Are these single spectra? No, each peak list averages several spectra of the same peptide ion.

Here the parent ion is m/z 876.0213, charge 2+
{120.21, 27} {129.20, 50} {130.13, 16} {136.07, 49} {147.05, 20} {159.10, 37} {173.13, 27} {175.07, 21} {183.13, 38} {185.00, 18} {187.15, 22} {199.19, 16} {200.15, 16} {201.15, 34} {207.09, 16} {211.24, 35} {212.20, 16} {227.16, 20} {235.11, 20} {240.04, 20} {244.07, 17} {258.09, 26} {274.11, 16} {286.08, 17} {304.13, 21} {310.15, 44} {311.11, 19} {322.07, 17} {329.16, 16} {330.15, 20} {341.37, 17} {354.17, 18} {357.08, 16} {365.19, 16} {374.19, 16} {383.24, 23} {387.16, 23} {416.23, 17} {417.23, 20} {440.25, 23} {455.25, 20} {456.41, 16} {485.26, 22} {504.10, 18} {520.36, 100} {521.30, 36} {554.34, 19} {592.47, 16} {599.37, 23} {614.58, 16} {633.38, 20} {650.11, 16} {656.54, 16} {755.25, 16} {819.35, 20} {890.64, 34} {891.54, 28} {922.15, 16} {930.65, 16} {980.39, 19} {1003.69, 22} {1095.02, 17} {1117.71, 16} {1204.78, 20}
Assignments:
520.36  y4
129.20  y1-H2O
136.07  immonium Y
310.15  y2
521.30  y4 iso1
890.64  y8
120.21  immonium F
1003.69  y9
304.13  b3-H2O
235.11  b2
633.38  y5
147.05  y1
417.23  b4-H2O
322.07  b3
207.09  a2
Suggested sequence: SFSLLSLLGSILPIYK
Probability correct: 98%
Next best: -
Modifications: none
Calculated mass: 1750.0281 Da
Residues whose order the peaks leave open: S1-F2, L4-L7, G9-I11, P13-I14

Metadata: Sample: Zea mays. Spectra were acquired by HCD fragmentation. MS2 resolution: low (0.5 m/z tolerance).